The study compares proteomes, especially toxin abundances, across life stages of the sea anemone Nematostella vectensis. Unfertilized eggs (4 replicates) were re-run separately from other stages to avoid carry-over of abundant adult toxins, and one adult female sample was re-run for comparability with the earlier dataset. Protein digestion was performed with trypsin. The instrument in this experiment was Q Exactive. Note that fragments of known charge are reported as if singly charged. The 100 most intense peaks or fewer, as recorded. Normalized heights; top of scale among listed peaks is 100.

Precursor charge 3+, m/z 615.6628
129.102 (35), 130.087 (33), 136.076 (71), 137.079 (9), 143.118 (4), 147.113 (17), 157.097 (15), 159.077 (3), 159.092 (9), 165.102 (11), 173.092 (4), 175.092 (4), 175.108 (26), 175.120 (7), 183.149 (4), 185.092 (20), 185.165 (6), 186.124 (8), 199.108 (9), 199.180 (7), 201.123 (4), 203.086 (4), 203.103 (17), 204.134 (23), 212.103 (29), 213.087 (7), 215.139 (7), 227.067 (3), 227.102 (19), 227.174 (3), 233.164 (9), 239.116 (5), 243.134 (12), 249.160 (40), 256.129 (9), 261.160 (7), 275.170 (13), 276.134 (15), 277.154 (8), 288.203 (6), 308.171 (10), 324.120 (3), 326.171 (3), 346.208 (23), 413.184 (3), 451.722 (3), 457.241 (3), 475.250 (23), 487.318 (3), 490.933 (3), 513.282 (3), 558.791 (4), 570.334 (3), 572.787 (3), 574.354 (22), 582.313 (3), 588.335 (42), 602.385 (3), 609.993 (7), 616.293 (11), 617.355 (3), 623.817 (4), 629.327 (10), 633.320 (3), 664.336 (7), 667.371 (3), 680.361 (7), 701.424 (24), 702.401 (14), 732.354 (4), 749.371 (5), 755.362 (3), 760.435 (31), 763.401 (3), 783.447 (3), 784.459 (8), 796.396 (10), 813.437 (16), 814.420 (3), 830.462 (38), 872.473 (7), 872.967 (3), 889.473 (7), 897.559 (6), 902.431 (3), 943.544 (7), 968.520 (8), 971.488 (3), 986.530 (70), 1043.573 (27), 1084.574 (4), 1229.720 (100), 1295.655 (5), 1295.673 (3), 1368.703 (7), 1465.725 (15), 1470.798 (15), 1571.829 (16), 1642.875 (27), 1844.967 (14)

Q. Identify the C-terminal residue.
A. Lysine (K).

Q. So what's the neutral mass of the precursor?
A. 1843.967 Da, where the mass equals 3 times (m/z − 1.00728).

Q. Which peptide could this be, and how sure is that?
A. {"TTATHDKFLELLEAAGK": "secure"}

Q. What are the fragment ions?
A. 129.102 y1-H2O, 130.087 y1-NH3, 147.113 y1, 175.108 a2, 185.092 b2-H2O, 186.124 y2-H2O, 203.103 b2, 204.134 y2, 256.129 b3-H2O, 275.170 y3, 346.208 y4, 451.722 b8 2+, 457.241 y5-H2O, 475.250 y5, 572.787 b10 2+, 588.335 y6, 609.993 prec-NH3 3+, 629.327 b11 2+, 667.371 y12 2+, 701.424 y7, 755.362 b7, 813.437 y8-NH3, 830.462 y8, 872.473 y16 2+, 902.431 b8, 943.544 y9, 1470.798 y13, 1571.829 y14, 1642.875 y15, 1844.967 prec

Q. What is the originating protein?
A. Clu domain-containing protein (NEMVEDRAFT_v1g60050, A7RFD0), residues 449 to 465; it is shared, with other genes numbering 1.

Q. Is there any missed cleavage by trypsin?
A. 1: after K7.